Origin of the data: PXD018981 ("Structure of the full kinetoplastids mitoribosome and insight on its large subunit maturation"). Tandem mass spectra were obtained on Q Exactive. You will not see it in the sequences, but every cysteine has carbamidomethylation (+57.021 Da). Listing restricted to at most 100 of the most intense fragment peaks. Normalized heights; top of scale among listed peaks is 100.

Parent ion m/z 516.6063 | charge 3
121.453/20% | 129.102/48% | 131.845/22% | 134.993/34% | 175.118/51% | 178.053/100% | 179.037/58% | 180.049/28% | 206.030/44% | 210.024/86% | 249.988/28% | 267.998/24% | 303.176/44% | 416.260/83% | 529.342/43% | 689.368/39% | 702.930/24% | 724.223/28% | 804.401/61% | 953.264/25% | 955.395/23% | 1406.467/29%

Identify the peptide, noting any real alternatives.
GKNLSLMDCLLQR
ID confidence: 0.98
Other candidates: n/a

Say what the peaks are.
416.260 is y3; 804.401 is y6; 175.118 is y1; 303.176 is y2; 529.342 is y4; 689.368 is y5

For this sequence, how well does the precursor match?
The m/z should be 516.6059 in theory, so the error is +0.7 ppm.

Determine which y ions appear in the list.
y1, y2, y3, y4, y5 and y6.

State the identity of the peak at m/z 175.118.
m/z: 175.118 | Ion: y1 | Description: the last residue (R), charge 1+